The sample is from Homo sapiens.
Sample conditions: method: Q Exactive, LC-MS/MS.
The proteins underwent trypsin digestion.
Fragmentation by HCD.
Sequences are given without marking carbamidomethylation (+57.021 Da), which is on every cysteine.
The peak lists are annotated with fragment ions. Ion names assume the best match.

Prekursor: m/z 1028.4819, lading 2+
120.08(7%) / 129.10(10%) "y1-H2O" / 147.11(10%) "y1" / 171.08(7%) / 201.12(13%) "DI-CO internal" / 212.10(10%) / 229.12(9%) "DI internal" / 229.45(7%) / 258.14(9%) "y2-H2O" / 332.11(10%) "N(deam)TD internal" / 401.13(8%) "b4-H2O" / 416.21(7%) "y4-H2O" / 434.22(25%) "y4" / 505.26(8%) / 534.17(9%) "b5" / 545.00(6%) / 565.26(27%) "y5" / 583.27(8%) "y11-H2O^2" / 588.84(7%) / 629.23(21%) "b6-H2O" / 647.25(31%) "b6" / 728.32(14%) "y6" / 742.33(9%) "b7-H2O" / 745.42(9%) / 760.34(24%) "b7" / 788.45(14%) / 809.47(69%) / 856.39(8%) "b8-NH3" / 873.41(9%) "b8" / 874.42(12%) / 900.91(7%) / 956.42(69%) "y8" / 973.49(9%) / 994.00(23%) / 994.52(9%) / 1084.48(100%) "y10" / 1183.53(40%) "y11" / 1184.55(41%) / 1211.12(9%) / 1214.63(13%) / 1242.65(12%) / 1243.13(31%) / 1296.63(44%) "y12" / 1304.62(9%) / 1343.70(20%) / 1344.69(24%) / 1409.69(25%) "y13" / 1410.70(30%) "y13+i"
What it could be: {"DSN(deam)TDILLVGAPMYMGTEK": 0.99}
Modifications: deamidation on N3; Elemental formula: C88H142N20O32S2; Mass error: -2.3 ppm; Intensity explained: 61%; Bonds covered: 10 of 18; Taxon: Homo sapiens; Observed mass: 2054.949 Da